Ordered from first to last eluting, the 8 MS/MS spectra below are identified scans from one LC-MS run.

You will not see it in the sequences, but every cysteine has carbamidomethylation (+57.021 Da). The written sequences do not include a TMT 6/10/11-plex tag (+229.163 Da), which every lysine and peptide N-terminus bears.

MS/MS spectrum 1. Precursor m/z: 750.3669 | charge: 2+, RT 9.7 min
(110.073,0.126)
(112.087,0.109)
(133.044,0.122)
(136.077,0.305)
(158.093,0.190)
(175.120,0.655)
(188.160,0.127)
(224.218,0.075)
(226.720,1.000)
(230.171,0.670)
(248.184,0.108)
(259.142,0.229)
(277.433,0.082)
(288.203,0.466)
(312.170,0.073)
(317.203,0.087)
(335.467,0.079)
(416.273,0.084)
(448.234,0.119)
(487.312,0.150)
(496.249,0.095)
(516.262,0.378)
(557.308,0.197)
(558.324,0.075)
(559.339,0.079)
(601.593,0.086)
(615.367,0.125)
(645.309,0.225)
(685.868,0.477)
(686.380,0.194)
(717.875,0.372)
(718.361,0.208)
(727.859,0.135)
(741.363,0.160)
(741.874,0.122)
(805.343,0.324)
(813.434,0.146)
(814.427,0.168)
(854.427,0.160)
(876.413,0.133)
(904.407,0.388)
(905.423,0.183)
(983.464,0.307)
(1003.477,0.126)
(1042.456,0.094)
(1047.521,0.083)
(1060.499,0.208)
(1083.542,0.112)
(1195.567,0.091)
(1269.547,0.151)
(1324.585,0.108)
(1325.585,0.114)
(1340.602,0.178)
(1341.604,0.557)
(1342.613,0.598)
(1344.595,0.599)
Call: GNDECVVGYTR via the M+1 peak
Match confidence: fairly high
Other possibilities: none in contention
Modified residues: only the fixed ones; Share of listed intensity explained: 40%; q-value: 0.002; Order not shown by the fragments: G1-D3, Y9-T10
What each peak is:
(110.073,0.126) "unknown"
(112.087,0.109) "imm(R-NH3)"
(133.044,0.122) "imm(C(cam))"
(136.077,0.305) "imm(Y)"
(158.093,0.190) "y(1)-NH3"
(175.120,0.655) "y(1)"
(188.160,0.127) "unknown"
(224.218,0.075) "unknown"
(226.720,1.000) "unknown"
(230.171,0.670) "intact tag"
(248.184,0.108) "unknown"
(259.142,0.229) "y(2)-NH3"
(277.433,0.082) "unknown"
(288.203,0.466) "unknown"
(312.170,0.073) "unknown"
(317.203,0.087) "unknown"
(335.467,0.079) "unknown"
(416.273,0.084) "unknown"
(448.234,0.119) "unknown"
(487.312,0.150) "unknown"
(496.249,0.095) "y(4)"
(516.262,0.378) "b(3)"
(557.308,0.197) "unknown"
(558.324,0.075) "unknown"
(559.339,0.079) "unknown"
(601.593,0.086) "unknown"
(615.367,0.125) "unknown"
(645.309,0.225) "b(4)"
(685.868,0.477) "unknown"
(686.380,0.194) "unknown"
(717.875,0.372) "unknown"
(718.361,0.208) "unknown"
(727.859,0.135) "unknown"
(741.363,0.160) "prec-NH3²⁺"
(741.874,0.122) "prec-NH3²⁺ isotope"
(805.343,0.324) "b(5)"
(813.434,0.146) "unknown"
(814.427,0.168) "unknown"
(854.427,0.160) "y(7)"
(876.413,0.133) "a(6)"
(904.407,0.388) "b(6)"
(905.423,0.183) "b(6) isotope"
(983.464,0.307) "y(8)"
(1003.477,0.126) "b(7)"
(1042.456,0.094) "unknown"
(1047.521,0.083) "unknown"
(1060.499,0.208) "b(8)"
(1083.542,0.112) "unknown"
(1195.567,0.091) "unknown"
(1269.547,0.151) "unknown"
(1324.585,0.108) "unknown"
(1325.585,0.114) "unknown"
(1340.602,0.178) "unknown"
(1341.604,0.557) "unknown"
(1342.613,0.598) "unknown"
(1344.595,0.599) "unknown"

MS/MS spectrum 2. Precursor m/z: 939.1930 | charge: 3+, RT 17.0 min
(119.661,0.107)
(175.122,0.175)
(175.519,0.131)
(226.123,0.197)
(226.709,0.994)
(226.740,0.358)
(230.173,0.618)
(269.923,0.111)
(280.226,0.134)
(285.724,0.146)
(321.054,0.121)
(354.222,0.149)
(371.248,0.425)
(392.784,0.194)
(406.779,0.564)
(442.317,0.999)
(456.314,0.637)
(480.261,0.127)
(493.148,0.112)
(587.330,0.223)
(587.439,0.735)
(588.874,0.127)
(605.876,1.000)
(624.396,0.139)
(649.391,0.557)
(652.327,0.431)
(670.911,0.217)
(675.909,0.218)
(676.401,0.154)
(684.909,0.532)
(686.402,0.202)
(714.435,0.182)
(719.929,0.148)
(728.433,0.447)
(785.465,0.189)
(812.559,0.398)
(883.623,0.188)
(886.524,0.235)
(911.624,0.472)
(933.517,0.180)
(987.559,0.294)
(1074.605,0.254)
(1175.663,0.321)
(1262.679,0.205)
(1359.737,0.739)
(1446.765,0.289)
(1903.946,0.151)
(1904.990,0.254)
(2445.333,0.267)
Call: KPQVPSDSASPSTSTTVVSEPVR via the M+1 peak
Match confidence: high
Other possibilities: none in contention
Modified residues: only the fixed ones; Share of listed intensity explained: 67%; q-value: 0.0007; Order not shown by the fragments: P2-Q3, P5-D7, S19-E20, P21-V22
What each peak is:
(119.661,0.107) "unknown"
(175.122,0.175) "y(1)"
(175.519,0.131) "unknown"
(226.123,0.197) "PQ internal"
(226.709,0.994) "unknown"
(226.740,0.358) "unknown"
(230.173,0.618) "intact tag"
(269.923,0.111) "unknown"
(280.226,0.134) "unknown"
(285.724,0.146) "unknown"
(321.054,0.121) "unknown"
(354.222,0.149) "y(3)-NH3"
(371.248,0.425) "y(3)"
(392.784,0.194) "unknown"
(406.779,0.564) "b(3)²⁺"
(442.317,0.999) "unknown"
(456.314,0.637) "b(4)²⁺"
(480.261,0.127) "unknown"
(493.148,0.112) "unknown"
(587.330,0.223) "y(5)"
(587.439,0.735) "b(1)"
(588.874,0.127) "unknown"
(605.876,1.000) "b(7)²⁺"
(624.396,0.139) "unknown"
(649.391,0.557) "b(8)²⁺"
(652.327,0.431) "unknown"
(670.911,0.217) "unknown"
(675.909,0.218) "b(9)-H2O²⁺"
(676.401,0.154) "b(9)-NH3²⁺"
(684.909,0.532) "b(9)²⁺"
(686.402,0.202) "y(6)"
(714.435,0.182) "unknown"
(719.929,0.148) "b(10)-NH3²⁺"
(728.433,0.447) "b(10)²⁺"
(785.465,0.189) "y(7)"
(812.559,0.398) "b(3)"
(883.623,0.188) "a(4)"
(886.524,0.235) "y(8)"
(911.624,0.472) "b(4)"
(933.517,0.180) "unknown"
(987.559,0.294) "y(9)"
(1074.605,0.254) "y(10)"
(1175.663,0.321) "y(11)"
(1262.679,0.205) "y(12)"
(1359.737,0.739) "y(13)"
(1446.765,0.289) "y(14)"
(1903.946,0.151) "y(19)"
(1904.990,0.254) "unknown"
(2445.333,0.267) "unknown"

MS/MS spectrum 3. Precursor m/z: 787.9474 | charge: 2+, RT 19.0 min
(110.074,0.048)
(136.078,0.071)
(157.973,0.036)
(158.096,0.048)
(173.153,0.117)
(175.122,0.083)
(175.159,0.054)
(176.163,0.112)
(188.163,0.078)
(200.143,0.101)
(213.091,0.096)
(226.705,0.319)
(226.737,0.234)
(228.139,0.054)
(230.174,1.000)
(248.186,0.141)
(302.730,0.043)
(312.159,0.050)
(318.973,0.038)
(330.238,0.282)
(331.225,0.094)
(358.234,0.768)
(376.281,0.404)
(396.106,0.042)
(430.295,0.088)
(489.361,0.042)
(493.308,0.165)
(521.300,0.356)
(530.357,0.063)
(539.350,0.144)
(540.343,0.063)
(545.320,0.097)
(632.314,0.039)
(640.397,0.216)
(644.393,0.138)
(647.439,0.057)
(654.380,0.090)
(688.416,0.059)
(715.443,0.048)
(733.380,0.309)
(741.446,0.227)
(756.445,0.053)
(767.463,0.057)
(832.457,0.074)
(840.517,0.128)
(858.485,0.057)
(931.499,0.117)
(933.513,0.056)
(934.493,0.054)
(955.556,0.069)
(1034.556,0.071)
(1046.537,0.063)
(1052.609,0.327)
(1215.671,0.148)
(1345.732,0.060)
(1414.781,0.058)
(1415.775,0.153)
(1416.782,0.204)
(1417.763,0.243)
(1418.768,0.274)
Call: QYPDVTTYK via the M+2 peak
Match confidence: high
Other possibilities: none in contention
Modified residues: only the fixed ones; Share of listed intensity explained: 57%; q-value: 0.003; Order not shown by the fragments: none
What each peak is:
(110.074,0.048) "unknown"
(136.078,0.071) "imm(Y)"
(157.973,0.036) "unknown"
(158.096,0.048) "unknown"
(173.153,0.117) "unknown"
(175.122,0.083) "unknown"
(175.159,0.054) "unknown"
(176.163,0.112) "unknown"
(188.163,0.078) "unknown"
(200.143,0.101) "unknown"
(213.091,0.096) "PD internal"
(226.705,0.319) "unknown"
(226.737,0.234) "unknown"
(228.139,0.054) "unknown"
(230.174,1.000) "intact tag"
(248.186,0.141) "unknown"
(302.730,0.043) "unknown"
(312.159,0.050) "PDV internal"
(318.973,0.038) "unknown"
(330.238,0.282) "a(1)"
(331.225,0.094) "unknown"
(358.234,0.768) "b(1)"
(376.281,0.404) "y(1)"
(396.106,0.042) "unknown"
(430.295,0.088) "unknown"
(489.361,0.042) "unknown"
(493.308,0.165) "a(2)"
(521.300,0.356) "b(2)"
(530.357,0.063) "unknown"
(539.350,0.144) "y(2)"
(540.343,0.063) "unknown"
(545.320,0.097) "unknown"
(632.314,0.039) "unknown"
(640.397,0.216) "y(3)"
(644.393,0.138) "unknown"
(647.439,0.057) "unknown"
(654.380,0.090) "unknown"
(688.416,0.059) "unknown"
(715.443,0.048) "unknown"
(733.380,0.309) "b(4)"
(741.446,0.227) "y(4)"
(756.445,0.053) "unknown"
(767.463,0.057) "unknown"
(832.457,0.074) "b(5)"
(840.517,0.128) "y(5)"
(858.485,0.057) "unknown"
(931.499,0.117) "unknown"
(933.513,0.056) "b(6)"
(934.493,0.054) "unknown"
(955.556,0.069) "y(6)"
(1034.556,0.071) "b(7)"
(1046.537,0.063) "unknown"
(1052.609,0.327) "y(7)"
(1215.671,0.148) "y(8)"
(1345.732,0.060) "unknown"
(1414.781,0.058) "unknown"
(1415.775,0.153) "unknown"
(1416.782,0.204) "unknown"
(1417.763,0.243) "unknown"
(1418.768,0.274) "unknown"

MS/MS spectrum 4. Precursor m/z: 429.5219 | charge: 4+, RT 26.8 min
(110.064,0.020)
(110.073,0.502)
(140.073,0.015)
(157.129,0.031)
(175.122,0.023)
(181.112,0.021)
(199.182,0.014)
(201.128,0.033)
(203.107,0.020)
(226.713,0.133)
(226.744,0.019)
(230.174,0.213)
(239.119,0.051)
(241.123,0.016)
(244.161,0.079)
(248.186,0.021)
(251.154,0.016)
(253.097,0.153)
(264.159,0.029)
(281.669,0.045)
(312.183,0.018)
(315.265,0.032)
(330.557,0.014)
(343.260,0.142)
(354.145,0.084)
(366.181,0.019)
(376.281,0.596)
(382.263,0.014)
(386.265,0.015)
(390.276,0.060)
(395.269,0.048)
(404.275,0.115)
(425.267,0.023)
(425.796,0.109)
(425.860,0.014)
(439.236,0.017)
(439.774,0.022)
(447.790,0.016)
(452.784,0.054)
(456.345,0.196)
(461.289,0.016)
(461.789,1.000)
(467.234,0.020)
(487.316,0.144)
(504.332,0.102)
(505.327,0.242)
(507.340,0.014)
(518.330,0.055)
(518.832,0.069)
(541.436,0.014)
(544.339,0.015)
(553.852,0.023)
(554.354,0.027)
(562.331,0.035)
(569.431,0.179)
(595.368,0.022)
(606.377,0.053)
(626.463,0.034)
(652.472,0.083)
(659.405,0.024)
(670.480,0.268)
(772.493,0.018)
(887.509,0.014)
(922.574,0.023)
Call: LLLTHDIATEK via the M+3 peak
Match confidence: high
Other possibilities: none in contention
Modified residues: only the fixed ones; Share of listed intensity explained: 82%; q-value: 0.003; Order not shown by the fragments: none
What each peak is:
(110.064,0.020) "unknown"
(110.073,0.502) "imm(H)"
(140.073,0.015) "unknown"
(157.129,0.031) "unknown"
(175.122,0.023) "unknown"
(181.112,0.021) "unknown"
(199.182,0.014) "unknown"
(201.128,0.033) "unknown"
(203.107,0.020) "unknown"
(226.713,0.133) "unknown"
(226.744,0.019) "unknown"
(230.174,0.213) "intact tag"
(239.119,0.051) "TH internal"
(241.123,0.016) "unknown"
(244.161,0.079) "y(2)-H2O²⁺"
(248.186,0.021) "unknown"
(251.154,0.016) "unknown"
(253.097,0.153) "HD internal"
(264.159,0.029) "unknown"
(281.669,0.045) "unknown"
(312.183,0.018) "unknown"
(315.265,0.032) "a(1)"
(330.557,0.014) "unknown"
(343.260,0.142) "b(1)"
(354.145,0.084) "THD internal"
(366.181,0.019) "HDI internal"
(376.281,0.596) "y(1)"
(382.263,0.014) "unknown"
(386.265,0.015) "unknown"
(390.276,0.060) "unknown"
(395.269,0.048) "b(5)-H2O²⁺"
(404.275,0.115) "b(5)²⁺"
(425.267,0.023) "unknown"
(425.796,0.109) "unknown"
(425.860,0.014) "unknown"
(439.236,0.017) "unknown"
(439.774,0.022) "unknown"
(447.790,0.016) "unknown"
(452.784,0.054) "b(6)-H2O²⁺"
(456.345,0.196) "b(2)"
(461.289,0.016) "unknown"
(461.789,1.000) "b(6)²⁺"
(467.234,0.020) "LTHD internal"
(487.316,0.144) "y(2)-H2O"
(504.332,0.102) "unknown"
(505.327,0.242) "y(2)"
(507.340,0.014) "unknown"
(518.330,0.055) "b(7)²⁺"
(518.832,0.069) "b(7)²⁺ isotope"
(541.436,0.014) "a(3)"
(544.339,0.015) "unknown"
(553.852,0.023) "b(8)²⁺"
(554.354,0.027) "b(8)²⁺ isotope"
(562.331,0.035) "unknown"
(569.431,0.179) "b(3)"
(595.368,0.022) "b(9)-H2O²⁺"
(606.377,0.053) "y(3)"
(626.463,0.034) "unknown"
(652.472,0.083) "b(4)-H2O"
(659.405,0.024) "y(4)-H2O"
(670.480,0.268) "b(4)"
(772.493,0.018) "y(5)-H2O"
(887.509,0.014) "unknown"
(922.574,0.023) "b(6)"

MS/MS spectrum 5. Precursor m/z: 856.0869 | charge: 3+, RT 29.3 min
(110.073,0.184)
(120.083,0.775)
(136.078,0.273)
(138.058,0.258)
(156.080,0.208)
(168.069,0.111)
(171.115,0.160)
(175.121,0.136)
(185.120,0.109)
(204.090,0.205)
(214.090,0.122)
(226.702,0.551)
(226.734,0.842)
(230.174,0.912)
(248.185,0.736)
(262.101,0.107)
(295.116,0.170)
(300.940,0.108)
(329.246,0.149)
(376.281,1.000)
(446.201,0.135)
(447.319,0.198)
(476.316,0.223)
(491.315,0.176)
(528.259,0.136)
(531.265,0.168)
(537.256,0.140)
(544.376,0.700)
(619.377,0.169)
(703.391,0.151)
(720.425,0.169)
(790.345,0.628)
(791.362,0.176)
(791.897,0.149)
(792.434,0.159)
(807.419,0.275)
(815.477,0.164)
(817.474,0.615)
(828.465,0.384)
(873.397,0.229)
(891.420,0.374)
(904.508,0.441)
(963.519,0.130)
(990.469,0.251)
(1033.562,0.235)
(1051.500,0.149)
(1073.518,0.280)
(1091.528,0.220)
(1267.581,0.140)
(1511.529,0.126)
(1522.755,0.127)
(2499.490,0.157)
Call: ADDGSDTVTFM[Oxidation]FESPTQDK via the M+1 peak
Match confidence: high
Other possibilities: none in contention
Modified residues: oxidation on M11; Share of listed intensity explained: 47%; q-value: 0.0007; Species: Arabidopsis thaliana; Order not shown by the fragments: A1-D3, G4-D6, F10-F12
What each peak is:
(110.073,0.184) "unknown"
(120.083,0.775) "imm(F)"
(136.078,0.273) "unknown"
(138.058,0.258) "unknown"
(156.080,0.208) "unknown"
(168.069,0.111) "unknown"
(171.115,0.160) "unknown"
(175.121,0.136) "unknown"
(185.120,0.109) "unknown"
(204.090,0.205) "unknown"
(214.090,0.122) "unknown"
(226.702,0.551) "unknown"
(226.734,0.842) "unknown"
(230.174,0.912) "intact tag"
(248.185,0.736) "unknown"
(262.101,0.107) "unknown"
(295.116,0.170) "unknown"
(300.940,0.108) "unknown"
(329.246,0.149) "unknown"
(376.281,1.000) "y(1)"
(446.201,0.135) "unknown"
(447.319,0.198) "unknown"
(476.316,0.223) "unknown"
(491.315,0.176) "y(2)"
(528.259,0.136) "unknown"
(531.265,0.168) "b(3)"
(537.256,0.140) "unknown"
(544.376,0.700) "unknown"
(619.377,0.169) "y(3)"
(703.391,0.151) "y(4)-NH3"
(720.425,0.169) "y(4)"
(790.345,0.628) "b(6)"
(791.362,0.176) "b(6) isotope"
(791.897,0.149) "unknown"
(792.434,0.159) "unknown"
(807.419,0.275) "unknown"
(815.477,0.164) "unknown"
(817.474,0.615) "y(5)"
(828.465,0.384) "unknown"
(873.397,0.229) "b(7)-H2O"
(891.420,0.374) "b(7)"
(904.508,0.441) "y(6)"
(963.519,0.130) "unknown"
(990.469,0.251) "b(8)"
(1033.562,0.235) "y(7)"
(1051.500,0.149) "unknown"
(1073.518,0.280) "b(9)-H2O"
(1091.528,0.220) "b(9)"
(1267.581,0.140) "unknown"
(1511.529,0.126) "unknown"
(1522.755,0.127) "unknown"
(2499.490,0.157) "unknown"

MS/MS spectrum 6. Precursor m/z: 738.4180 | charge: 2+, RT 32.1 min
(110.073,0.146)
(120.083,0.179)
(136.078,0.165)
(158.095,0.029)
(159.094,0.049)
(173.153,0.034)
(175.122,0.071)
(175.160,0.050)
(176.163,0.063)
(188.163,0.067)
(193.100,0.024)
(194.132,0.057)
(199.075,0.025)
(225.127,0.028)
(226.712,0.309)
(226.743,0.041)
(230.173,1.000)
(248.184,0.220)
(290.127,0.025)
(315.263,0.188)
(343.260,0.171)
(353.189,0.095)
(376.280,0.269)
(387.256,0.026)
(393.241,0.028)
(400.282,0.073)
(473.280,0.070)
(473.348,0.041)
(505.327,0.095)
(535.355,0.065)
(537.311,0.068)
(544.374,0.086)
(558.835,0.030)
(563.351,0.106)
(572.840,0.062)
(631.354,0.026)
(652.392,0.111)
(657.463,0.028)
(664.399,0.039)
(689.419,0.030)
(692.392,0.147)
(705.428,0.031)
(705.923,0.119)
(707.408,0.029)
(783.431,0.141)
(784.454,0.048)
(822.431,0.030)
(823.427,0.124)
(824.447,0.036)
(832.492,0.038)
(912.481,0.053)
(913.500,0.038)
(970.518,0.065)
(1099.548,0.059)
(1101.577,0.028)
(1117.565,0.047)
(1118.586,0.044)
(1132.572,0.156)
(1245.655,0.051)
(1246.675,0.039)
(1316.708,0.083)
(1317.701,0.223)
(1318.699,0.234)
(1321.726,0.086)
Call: IGYEMFEK via the M+1 peak
Match confidence: high
Other possibilities: none in contention
Modified residues: only the fixed ones; Share of listed intensity explained: 51%; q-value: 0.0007; Order not shown by the fragments: none
What each peak is:
(110.073,0.146) "unknown"
(120.083,0.179) "imm(F)"
(136.078,0.165) "imm(Y)"
(158.095,0.029) "unknown"
(159.094,0.049) "unknown"
(173.153,0.034) "unknown"
(175.122,0.071) "unknown"
(175.160,0.050) "unknown"
(176.163,0.063) "unknown"
(188.163,0.067) "unknown"
(193.100,0.024) "unknown"
(194.132,0.057) "unknown"
(199.075,0.025) "unknown"
(225.127,0.028) "unknown"
(226.712,0.309) "unknown"
(226.743,0.041) "unknown"
(230.173,1.000) "intact tag"
(248.184,0.220) "unknown"
(290.127,0.025) "unknown"
(315.263,0.188) "a(1)"
(343.260,0.171) "b(1)"
(353.189,0.095) "unknown"
(376.280,0.269) "y(1)"
(387.256,0.026) "unknown"
(393.241,0.028) "unknown"
(400.282,0.073) "b(2)"
(473.280,0.070) "unknown"
(473.348,0.041) "unknown"
(505.327,0.095) "y(2)"
(535.355,0.065) "a(3)"
(537.311,0.068) "unknown"
(544.374,0.086) "unknown"
(558.835,0.030) "unknown"
(563.351,0.106) "b(3)"
(572.840,0.062) "unknown"
(631.354,0.026) "unknown"
(652.392,0.111) "y(3)"
(657.463,0.028) "unknown"
(664.399,0.039) "a(4)"
(689.419,0.030) "unknown"
(692.392,0.147) "b(4)"
(705.428,0.031) "unknown"
(705.923,0.119) "unknown"
(707.408,0.029) "unknown"
(783.431,0.141) "y(4)"
(784.454,0.048) "unknown"
(822.431,0.030) "unknown"
(823.427,0.124) "b(5)"
(824.447,0.036) "unknown"
(832.492,0.038) "unknown"
(912.481,0.053) "y(5)"
(913.500,0.038) "unknown"
(970.518,0.065) "b(6)"
(1099.548,0.059) "b(7)"
(1101.577,0.028) "unknown"
(1117.565,0.047) "unknown"
(1118.586,0.044) "unknown"
(1132.572,0.156) "y(7)"
(1245.655,0.051) "unknown"
(1246.675,0.039) "unknown"
(1316.708,0.083) "unknown"
(1317.701,0.223) "unknown"
(1318.699,0.234) "unknown"
(1321.726,0.086) "unknown"

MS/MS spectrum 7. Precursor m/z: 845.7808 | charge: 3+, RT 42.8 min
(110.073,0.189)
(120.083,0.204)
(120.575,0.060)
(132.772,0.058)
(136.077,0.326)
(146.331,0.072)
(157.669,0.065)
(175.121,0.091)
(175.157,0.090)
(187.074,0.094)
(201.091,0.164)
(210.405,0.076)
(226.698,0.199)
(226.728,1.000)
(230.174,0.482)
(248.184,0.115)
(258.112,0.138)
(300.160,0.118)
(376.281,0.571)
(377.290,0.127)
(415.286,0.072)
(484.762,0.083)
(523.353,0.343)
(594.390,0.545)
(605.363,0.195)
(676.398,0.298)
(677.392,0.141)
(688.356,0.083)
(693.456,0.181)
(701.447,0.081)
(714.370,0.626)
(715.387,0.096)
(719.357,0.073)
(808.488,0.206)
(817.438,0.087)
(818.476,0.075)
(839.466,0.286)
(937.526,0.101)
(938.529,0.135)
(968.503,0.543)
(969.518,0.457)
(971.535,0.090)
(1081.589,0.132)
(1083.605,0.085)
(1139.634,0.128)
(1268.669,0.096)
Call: FIDAYELGEAEQEDVAFK via the M+3 peak
Match confidence: fairly high
Other possibilities: FIDAYELGEAEQ[Deamidated]EDVAFK via the M+2 peak - very low
The extra dalton could be deamidation or an isotope peak.
Modified residues: only the fixed ones; Share of listed intensity explained: 61%; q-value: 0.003; Order not shown by the fragments: F1-D3, G8-Q12
What each peak is for the first candidate:
(110.073,0.189) "unknown"
(120.083,0.204) "imm(F)"
(120.575,0.060) "unknown"
(132.772,0.058) "unknown"
(136.077,0.326) "imm(Y)"
(146.331,0.072) "unknown"
(157.669,0.065) "unknown"
(175.121,0.091) "unknown"
(175.157,0.090) "unknown"
(187.074,0.094) "DA internal"
(201.091,0.164) "EA internal"
(210.405,0.076) "unknown"
(226.698,0.199) "unknown"
(226.728,1.000) "unknown"
(230.174,0.482) "intact tag"
(248.184,0.115) "unknown"
(258.112,0.138) "EQ internal"
(300.160,0.118) "IDA internal"
(376.281,0.571) "y(1)"
(377.290,0.127) "y(1) isotope"
(415.286,0.072) "unknown"
(484.762,0.083) "unknown"
(523.353,0.343) "y(2)"
(594.390,0.545) "y(3)"
(605.363,0.195) "b(3)"
(676.398,0.298) "b(4)"
(677.392,0.141) "b(4) isotope"
(688.356,0.083) "unknown"
(693.456,0.181) "y(4)"
(701.447,0.081) "unknown"
(714.370,0.626) "unknown"
(715.387,0.096) "unknown"
(719.357,0.073) "unknown"
(808.488,0.206) "y(5)"
(817.438,0.087) "unknown"
(818.476,0.075) "unknown"
(839.466,0.286) "b(5)"
(937.526,0.101) "y(6)"
(938.529,0.135) "y(6) isotope"
(968.503,0.543) "b(6)"
(969.518,0.457) "b(6) isotope"
(971.535,0.090) "unknown"
(1081.589,0.132) "b(7)"
(1083.605,0.085) "unknown"
(1139.634,0.128) "unknown"
(1268.669,0.096) "unknown"

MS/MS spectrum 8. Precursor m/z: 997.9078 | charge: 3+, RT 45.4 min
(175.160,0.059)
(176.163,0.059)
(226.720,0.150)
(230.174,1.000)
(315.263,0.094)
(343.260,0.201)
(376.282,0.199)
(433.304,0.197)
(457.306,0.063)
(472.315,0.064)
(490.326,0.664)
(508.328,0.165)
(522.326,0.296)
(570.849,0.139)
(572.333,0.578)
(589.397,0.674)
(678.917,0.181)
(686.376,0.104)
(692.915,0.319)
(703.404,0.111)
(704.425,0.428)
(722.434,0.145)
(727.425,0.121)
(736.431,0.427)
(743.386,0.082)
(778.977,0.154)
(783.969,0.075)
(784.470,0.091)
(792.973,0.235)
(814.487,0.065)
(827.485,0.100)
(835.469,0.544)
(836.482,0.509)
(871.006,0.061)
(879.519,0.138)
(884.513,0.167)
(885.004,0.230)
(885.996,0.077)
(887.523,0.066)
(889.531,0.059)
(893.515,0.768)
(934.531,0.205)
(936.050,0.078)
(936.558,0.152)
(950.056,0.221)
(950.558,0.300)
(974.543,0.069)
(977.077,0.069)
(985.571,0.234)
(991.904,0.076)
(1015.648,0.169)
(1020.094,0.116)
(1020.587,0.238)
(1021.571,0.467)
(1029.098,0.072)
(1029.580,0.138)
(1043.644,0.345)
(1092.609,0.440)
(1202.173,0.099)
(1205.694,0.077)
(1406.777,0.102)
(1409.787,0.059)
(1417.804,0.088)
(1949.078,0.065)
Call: LNDNKPPFSISNIASVMDVGGK via the M+1 peak
Match confidence: high
Other possibilities: none in contention
Modified residues: only the fixed ones; Share of listed intensity explained: 83%; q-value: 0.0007; Order not shown by the fragments: P7-F8
What each peak is:
(175.160,0.059) "unknown"
(176.163,0.059) "unknown"
(226.720,0.150) "unknown"
(230.174,1.000) "intact tag"
(315.263,0.094) "a(1)"
(343.260,0.201) "b(1)"
(376.282,0.199) "y(1)"
(433.304,0.197) "y(2)"
(457.306,0.063) "b(2)"
(472.315,0.064) "y(3)-H2O"
(490.326,0.664) "y(3)"
(508.328,0.165) "unknown"
(522.326,0.296) "b(5)²⁺"
(570.849,0.139) "b(6)²⁺"
(572.333,0.578) "b(3)"
(589.397,0.674) "y(4)"
(678.917,0.181) "unknown"
(686.376,0.104) "b(4)"
(692.915,0.319) "b(8)²⁺"
(703.404,0.111) "unknown"
(704.425,0.428) "y(5)"
(722.434,0.145) "unknown"
(727.425,0.121) "b(9)-H2O²⁺"
(736.431,0.427) "b(9)²⁺"
(743.386,0.082) "unknown"
(778.977,0.154) "unknown"
(783.969,0.075) "b(10)-H2O²⁺"
(784.470,0.091) "b(10)-H2O²⁺ isotope"
(792.973,0.235) "b(10)²⁺"
(814.487,0.065) "unknown"
(827.485,0.100) "b(11)-H2O²⁺"
(835.469,0.544) "y(6)"
(836.482,0.509) "b(11)²⁺"
(871.006,0.061) "unknown"
(879.519,0.138) "unknown"
(884.513,0.167) "b(12)-H2O²⁺"
(885.004,0.230) "b(12)-NH3²⁺"
(885.996,0.077) "unknown"
(887.523,0.066) "unknown"
(889.531,0.059) "unknown"
(893.515,0.768) "b(12)²⁺"
(934.531,0.205) "y(7)"
(936.050,0.078) "unknown"
(936.558,0.152) "unknown"
(950.056,0.221) "b(13)²⁺"
(950.558,0.300) "b(13)²⁺ isotope"
(974.543,0.069) "y(17)²⁺"
(977.077,0.069) "unknown"
(985.571,0.234) "b(14)²⁺"
(991.904,0.076) "prec-NH3³⁺"
(1015.648,0.169) "a(5)"
(1020.094,0.116) "b(15)-H2O²⁺"
(1020.587,0.238) "b(15)-NH3²⁺"
(1021.571,0.467) "y(8)"
(1029.098,0.072) "b(15)²⁺"
(1029.580,0.138) "unknown"
(1043.644,0.345) "b(5)"
(1092.609,0.440) "y(9)"
(1202.173,0.099) "unknown"
(1205.694,0.077) "y(10)"
(1406.777,0.102) "y(12)"
(1409.787,0.059) "unknown"
(1417.804,0.088) "unknown"
(1949.078,0.065) "unknown"

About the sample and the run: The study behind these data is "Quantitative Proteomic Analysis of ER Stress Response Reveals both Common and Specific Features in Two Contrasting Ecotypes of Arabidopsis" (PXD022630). This one is from Arabidopsis thaliana. Proteins were subjected to digestion with trypsin. Fragment spectra were generated by HCD and measured on Q Exactive.